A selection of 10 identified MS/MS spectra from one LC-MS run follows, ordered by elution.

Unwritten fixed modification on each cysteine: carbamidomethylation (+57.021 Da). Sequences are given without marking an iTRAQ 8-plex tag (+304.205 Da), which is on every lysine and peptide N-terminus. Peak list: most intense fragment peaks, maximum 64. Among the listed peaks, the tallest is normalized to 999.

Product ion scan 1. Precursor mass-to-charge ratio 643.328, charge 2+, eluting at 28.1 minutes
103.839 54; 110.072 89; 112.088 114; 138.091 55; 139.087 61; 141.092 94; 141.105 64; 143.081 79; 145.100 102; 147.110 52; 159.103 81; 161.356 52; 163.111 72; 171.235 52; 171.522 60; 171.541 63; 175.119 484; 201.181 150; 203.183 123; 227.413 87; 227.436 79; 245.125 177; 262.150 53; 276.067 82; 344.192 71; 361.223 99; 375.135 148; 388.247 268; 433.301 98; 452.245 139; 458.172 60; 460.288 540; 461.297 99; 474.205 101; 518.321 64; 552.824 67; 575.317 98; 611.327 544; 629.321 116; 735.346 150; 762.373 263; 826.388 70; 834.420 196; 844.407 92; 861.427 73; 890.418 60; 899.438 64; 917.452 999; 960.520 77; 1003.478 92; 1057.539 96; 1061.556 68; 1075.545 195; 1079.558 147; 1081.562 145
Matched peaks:
y1 +R 175.12
y2 +S 262.15
y3 +V 361.22
y4 +V 460.29
y5 +D 575.32
y6 +C 735.35
y7 +V 834.42
b1 +M[+15.9949] 452.25
b4 +VCD 826.39
y2-NH3 245.13
y3-NH3 344.19
b4-CH4SO 762.37
b6-CH4SO 960.52
internal VCD 375.14
internal VCDV 474.21
immonium R-NH3 112.09
Peptide matches:
  M[+15.9949]VCDVVSR	0.99
Chemical formula: C45[13C]7H92N15[15N]O17S2; Intensity explained: 36%; Measured neutral mass: 1284.641 Da

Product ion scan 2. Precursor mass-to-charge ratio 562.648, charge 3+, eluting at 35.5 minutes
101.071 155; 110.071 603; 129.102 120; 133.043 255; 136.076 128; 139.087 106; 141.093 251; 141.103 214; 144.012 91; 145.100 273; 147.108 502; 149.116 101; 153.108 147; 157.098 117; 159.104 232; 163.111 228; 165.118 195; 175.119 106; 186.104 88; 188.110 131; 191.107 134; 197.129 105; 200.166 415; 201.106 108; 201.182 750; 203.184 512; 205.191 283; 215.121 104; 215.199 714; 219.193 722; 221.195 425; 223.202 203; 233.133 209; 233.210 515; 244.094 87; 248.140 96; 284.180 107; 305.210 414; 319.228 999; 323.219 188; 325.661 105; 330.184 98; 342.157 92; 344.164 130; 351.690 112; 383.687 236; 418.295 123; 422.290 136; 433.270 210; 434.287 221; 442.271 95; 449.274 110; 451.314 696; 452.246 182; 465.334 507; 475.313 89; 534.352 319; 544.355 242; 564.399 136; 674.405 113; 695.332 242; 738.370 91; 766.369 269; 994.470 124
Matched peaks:
y1 +K 451.31
y2 +L 564.40
b1 +M[+15.9949] 452.25
b3 +EN 695.33
b4 +A 766.37
b6 +LD 994.47
y1-NH3 434.29
a4 738.37
immonium Q 101.07
cleaved tag 305.21
Peptide matches:
  M[+15.9949]ENALDQLK	0.90
Chemical formula: C58[13C]14H124N18[15N]2O23S; Intensity explained: 16%; Measured neutral mass: 1684.922 Da

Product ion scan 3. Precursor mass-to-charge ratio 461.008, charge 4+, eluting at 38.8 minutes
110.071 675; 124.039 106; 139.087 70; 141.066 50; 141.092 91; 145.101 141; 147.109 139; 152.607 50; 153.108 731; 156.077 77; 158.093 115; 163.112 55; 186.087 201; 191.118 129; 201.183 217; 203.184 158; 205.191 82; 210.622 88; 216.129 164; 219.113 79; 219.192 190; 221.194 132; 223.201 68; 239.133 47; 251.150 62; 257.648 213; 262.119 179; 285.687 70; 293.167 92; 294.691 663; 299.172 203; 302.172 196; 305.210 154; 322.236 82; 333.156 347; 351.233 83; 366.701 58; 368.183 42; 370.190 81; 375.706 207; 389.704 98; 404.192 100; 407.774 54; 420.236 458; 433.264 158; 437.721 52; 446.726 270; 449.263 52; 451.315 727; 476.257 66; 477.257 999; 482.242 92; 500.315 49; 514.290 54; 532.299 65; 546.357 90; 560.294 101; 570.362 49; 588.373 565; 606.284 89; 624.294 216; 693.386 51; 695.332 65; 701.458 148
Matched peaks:
y1 +K 451.32
y2 +H 588.37
y2^2 294.69
y3 +I 701.46
y3^2 351.23
y4^2 +L 407.77
y6^2 +NA 500.32
b1 +D 420.24
b2 +G 477.26
b3 +M[+15.9949] 624.29
b4 +A 695.33
y2-H2O 570.36
b3-CH4SO 560.29
b3-H2O 606.28
a2 449.26
internal NA-CO 158.09
internal NA 186.09
internal AF-CO 191.12
internal AF 219.11
internal IH 251.15
internal FN 262.12
internal NAL 299.17
internal AFN 333.16
internal AFNA 404.19
immonium H 110.07
cleaved tag 305.21
Peptide matches:
  DGM[+15.9949]AFNALIHK	0.99
Chemical formula: C68[13C]14H133N21[15N]2O22S; Intensity explained: 58%; Measured neutral mass: 1840.003 Da

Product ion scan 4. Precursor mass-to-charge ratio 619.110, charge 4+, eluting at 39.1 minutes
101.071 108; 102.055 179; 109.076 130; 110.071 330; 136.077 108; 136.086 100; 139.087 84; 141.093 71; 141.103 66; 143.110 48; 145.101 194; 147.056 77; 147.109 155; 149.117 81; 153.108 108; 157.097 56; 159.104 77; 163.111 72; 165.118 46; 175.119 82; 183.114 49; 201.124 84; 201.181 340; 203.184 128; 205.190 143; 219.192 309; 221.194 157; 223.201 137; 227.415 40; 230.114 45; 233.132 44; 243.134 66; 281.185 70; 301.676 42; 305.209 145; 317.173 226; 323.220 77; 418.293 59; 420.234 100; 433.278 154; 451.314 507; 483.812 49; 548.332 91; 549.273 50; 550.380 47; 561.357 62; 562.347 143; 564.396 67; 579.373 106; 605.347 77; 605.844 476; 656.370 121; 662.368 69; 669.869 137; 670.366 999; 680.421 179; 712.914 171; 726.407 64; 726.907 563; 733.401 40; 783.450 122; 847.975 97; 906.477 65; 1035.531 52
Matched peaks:
y1 +K 451.31
y2 +Q 579.37
y3 +T 680.42
b3^2 +QKT 483.81
b4^2 +E 548.33
b5^2 +D 605.84
b6^2 +E 670.37
b7^2 +L 726.91
b8^2 +L 783.45
b9^2 +E 847.98
y2-NH3 562.35
immonium Q 101.07
immonium E 102.06
cleaved tag 305.21
Peptide matches:
  QKTEDELLEVTQK	0.99
Chemical formula: C87[13C]21H185N26[15N]3O35; Intensity explained: 42%; Measured neutral mass: 2472.411 Da

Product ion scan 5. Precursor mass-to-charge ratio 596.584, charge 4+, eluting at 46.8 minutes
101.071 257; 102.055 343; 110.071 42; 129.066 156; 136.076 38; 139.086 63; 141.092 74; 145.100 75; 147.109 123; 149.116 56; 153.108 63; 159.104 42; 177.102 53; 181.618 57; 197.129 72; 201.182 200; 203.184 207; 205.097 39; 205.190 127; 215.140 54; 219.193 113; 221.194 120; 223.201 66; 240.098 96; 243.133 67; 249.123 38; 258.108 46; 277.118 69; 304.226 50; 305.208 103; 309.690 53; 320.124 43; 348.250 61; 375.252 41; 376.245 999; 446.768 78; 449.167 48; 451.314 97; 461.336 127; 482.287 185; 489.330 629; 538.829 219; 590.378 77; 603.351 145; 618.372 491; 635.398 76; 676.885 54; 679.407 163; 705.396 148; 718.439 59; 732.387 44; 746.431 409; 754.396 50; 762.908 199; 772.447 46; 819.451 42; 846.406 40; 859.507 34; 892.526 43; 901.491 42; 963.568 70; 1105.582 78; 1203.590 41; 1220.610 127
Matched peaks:
y1 +K 451.31
y3 +PM 679.41
y5 +GR 892.53
y5^2 446.77
y6 +A 963.57
y6^2 482.29
y7^2 +L 538.83
y8^2 +E 603.35
y9^2 +F 676.89
y10^2 +G 705.40
y11^2 +D 762.91
y12^2 +L 819.45
b1 +A 376.25
b2 +L 489.33
b3 +E 618.37
b4 +Q 746.43
b5 +L 859.51
b14^2 901.49
y11-NH3^2 754.40
a1 348.25
a2 461.34
a3 590.38
a4 718.44
internal AG 129.07
internal GF-CO 177.10
internal GF 205.10
internal LE-CO 215.14
internal EQ-H2O 240.10
internal LE 243.13
internal FE-CO 249.12
internal EQ 258.11
internal FE 277.12
internal DGF 320.12
internal DGFE 449.17
immonium Q 101.07
immonium E 102.06
Peptide matches:
  ALEQLDGFELAGRPMK	0.99
Chemical formula: C92[13C]14H175N27[15N]2O30S; Intensity explained: 72%; Measured neutral mass: 2382.307 Da

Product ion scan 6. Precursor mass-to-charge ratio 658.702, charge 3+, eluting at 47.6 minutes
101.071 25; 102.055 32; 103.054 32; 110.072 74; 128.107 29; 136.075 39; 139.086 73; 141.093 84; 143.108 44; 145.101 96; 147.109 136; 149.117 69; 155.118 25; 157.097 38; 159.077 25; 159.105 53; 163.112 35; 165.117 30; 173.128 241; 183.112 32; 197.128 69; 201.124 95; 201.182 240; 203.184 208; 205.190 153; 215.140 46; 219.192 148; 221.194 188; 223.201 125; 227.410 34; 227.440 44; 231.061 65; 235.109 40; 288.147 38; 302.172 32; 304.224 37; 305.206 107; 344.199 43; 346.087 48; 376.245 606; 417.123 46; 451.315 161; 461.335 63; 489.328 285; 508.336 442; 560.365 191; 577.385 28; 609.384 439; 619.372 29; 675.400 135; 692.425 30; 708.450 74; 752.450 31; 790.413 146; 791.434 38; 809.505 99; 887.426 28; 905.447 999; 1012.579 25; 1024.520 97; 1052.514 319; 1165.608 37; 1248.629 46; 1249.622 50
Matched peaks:
y1 +K 451.32
y2 +G 508.34
y3 +T 609.38
y4 +V 708.45
y5 +T 809.51
b1 +A 376.25
b2 +L 489.33
b3 +A 560.37
b4 +D 675.40
b5 +D 790.41
b6 +D 905.45
b7 +F 1052.51
b8 +L 1165.61
y12-NH3^2 791.43
b6-H2O 887.43
b9-H2O 1248.63
a2 461.34
a7 1024.52
internal TG 159.08
internal TV-CO 173.13
internal TV-H2O 183.11
internal LT-H2O 197.13
internal TV 201.12
internal LT 215.14
internal DD 231.06
internal TVT 302.17
internal DDD 346.09
internal ADDD 417.12
b9-H2O+i 1249.62
Peptide matches:
  ALADDDFLTVTGK	0.99
Chemical formula: C74[13C]14H144N20[15N]2O28; Intensity explained: 67%; Measured neutral mass: 1973.084 Da

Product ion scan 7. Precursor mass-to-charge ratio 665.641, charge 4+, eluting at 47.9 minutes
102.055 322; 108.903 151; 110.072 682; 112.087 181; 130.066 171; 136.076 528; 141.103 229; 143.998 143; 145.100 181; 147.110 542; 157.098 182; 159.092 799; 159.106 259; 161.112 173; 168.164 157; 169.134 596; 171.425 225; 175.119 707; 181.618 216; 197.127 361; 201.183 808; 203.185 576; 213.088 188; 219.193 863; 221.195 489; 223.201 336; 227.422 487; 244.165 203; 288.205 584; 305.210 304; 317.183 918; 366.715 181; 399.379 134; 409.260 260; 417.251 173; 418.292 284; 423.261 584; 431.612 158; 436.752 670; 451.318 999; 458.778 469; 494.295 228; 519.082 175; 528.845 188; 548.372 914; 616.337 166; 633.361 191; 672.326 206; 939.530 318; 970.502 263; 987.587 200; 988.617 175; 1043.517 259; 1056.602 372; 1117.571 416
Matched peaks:
y1 +K 451.32
y2 +P 548.37
b3 +RGD 633.36
b3^2 317.18
b4^2 +V 366.72
b5^2 +L 423.26
b6^2 +A 458.78
b7 +A 987.59
b7^2 494.30
b17^2 1056.60
b3-NH3 616.34
immonium R-NH3 112.09
immonium W 159.09
cleaved tag 305.21
Peptide matches:
  RGDVLAAWSGIRPLVTDPK	0.90
Chemical formula: C106[13C]14H199N33[15N]2O32; Intensity explained: 32%; Measured neutral mass: 2658.535 Da

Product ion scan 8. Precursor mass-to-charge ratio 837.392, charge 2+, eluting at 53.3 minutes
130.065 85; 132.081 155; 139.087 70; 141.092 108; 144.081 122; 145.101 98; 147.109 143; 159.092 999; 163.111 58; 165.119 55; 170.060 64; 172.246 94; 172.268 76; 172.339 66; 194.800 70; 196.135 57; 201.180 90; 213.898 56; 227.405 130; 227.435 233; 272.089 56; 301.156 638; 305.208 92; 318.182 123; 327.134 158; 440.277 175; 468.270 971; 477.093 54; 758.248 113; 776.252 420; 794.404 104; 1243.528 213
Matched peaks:
y2 +WL 318.18
b1 +Y 468.27
b5 794.40
b9 1243.53
a1 440.28
immonium W 159.09
Peptide matches:
  YPGGDCSSDIWL	0.90
Chemical formula: C67[13C]7H108N17[15N]O24S; Intensity explained: 43%; Measured neutral mass: 1672.769 Da

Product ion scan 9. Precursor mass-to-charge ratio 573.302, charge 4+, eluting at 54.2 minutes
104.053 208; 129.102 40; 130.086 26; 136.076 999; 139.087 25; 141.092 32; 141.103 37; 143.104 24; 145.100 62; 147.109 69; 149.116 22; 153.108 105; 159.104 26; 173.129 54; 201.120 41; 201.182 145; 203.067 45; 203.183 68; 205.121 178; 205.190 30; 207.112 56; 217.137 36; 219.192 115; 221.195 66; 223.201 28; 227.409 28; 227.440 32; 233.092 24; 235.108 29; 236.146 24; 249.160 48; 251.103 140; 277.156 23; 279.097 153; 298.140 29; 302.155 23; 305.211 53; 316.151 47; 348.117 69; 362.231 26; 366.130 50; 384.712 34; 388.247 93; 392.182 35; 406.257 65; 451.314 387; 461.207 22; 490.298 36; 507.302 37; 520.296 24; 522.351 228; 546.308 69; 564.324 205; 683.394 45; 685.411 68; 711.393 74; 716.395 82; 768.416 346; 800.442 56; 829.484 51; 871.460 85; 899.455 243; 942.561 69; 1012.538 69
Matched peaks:
y1 +K 451.31
y2 +A 522.35
y3 +Y 685.41
y4 +D 800.44
b1 +T 406.26
b2 +T 507.30
b3 +G 564.32
b4 +F 711.39
b5 +G 768.42
b6 +M 899.46
b7 +I 1012.54
b3-H2O 546.31
a4 683.39
a6 871.46
internal SL-CO 173.13
internal SL 201.12
internal DS 203.07
internal YD-CO 251.10
internal YD 279.10
immonium M 104.05
immonium Y 136.08
cleaved tag 305.21
Peptide matches:
  TTGFGMIYDSLDYAK	0.99
Chemical formula: C90[13C]14H160N22[15N]2O31S; Intensity explained: 64%; Measured neutral mass: 2289.179 Da

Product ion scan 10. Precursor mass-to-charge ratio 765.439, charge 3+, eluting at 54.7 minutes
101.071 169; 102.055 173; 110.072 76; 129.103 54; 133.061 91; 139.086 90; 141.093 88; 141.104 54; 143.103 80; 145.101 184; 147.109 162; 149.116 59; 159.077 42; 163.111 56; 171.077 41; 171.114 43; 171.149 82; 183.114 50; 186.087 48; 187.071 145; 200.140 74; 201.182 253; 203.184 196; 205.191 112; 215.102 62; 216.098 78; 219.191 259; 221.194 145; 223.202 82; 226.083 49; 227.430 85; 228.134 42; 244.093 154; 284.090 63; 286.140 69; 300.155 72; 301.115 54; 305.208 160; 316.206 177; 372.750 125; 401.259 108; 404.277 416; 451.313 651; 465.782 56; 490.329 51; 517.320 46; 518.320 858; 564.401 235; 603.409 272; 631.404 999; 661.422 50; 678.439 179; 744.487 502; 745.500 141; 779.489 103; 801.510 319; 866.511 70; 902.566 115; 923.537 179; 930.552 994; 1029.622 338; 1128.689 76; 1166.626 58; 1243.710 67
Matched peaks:
y1 +K 451.31
y2 +L 564.40
y3 +N 678.44
y4 +T 779.49
y5 +S 866.51
y6 +G 923.54
y8 +DQ 1166.63
b1 +V 404.28
b2 +N 518.32
b3 +I 631.40
b4 +I 744.49
b5 +G 801.51
b6 +E 930.55
b7 +V 1029.62
b8 +V 1128.69
b9 +D 1243.71
y3-NH3 661.42
a2 490.33
a3 603.41
internal GE-CO 159.08
internal IG 171.11
internal QG 186.09
internal GE 187.07
internal NI-CO 200.14
internal VD 215.10
internal TN 216.10
internal NI 228.13
internal DQ 244.09
internal GEV 286.14
internal IGE 300.16
internal DQG 301.12
immonium Q 101.07
immonium E 102.06
cleaved tag 305.21
Peptide matches:
  VNIIGEVVDQGSTNLK	0.99
Chemical formula: C86[13C]14H172N26[15N]2O32; Intensity explained: 71%; Measured neutral mass: 2293.295 Da

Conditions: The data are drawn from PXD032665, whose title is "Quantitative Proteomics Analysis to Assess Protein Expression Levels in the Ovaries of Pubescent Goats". Biological source: Capra hircus. The study compares ovarian protein abundance between prepubertal and pubertal goats of an indigenous breed to find proteins linked to puberty onset. Left ovaries from three prepubertal and three pubertal goats were labelled with iTRAQ, pooled and analysed together by LC-MS/MS. For digestion, trypsin was used. The mass spectrometer was Q Exactive HF.